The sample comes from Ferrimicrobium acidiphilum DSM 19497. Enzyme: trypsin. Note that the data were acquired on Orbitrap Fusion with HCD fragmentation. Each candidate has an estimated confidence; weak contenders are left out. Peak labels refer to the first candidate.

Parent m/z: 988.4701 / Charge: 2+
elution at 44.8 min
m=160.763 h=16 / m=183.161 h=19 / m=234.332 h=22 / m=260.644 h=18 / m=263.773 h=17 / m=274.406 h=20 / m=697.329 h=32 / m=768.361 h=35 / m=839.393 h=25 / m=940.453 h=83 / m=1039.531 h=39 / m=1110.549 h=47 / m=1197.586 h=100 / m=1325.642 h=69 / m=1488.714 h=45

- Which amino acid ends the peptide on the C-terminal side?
  R (arginine).

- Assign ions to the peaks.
  697.329: y6+
768.361: y7+
839.393: y8+
940.453: y9+
1039.531: y10+
1110.549: y11+
1197.586: y12+
1325.642: y13+
1488.714: y14+

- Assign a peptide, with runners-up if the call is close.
  DLSATYQSAVTAASAYSNR
Conf.: confident

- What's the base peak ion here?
  That peak, m/z 1197.586, is y12+: the last 12 residues (SAVTAASAYSNR), charge 1+.

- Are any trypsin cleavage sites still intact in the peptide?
  No missed sites.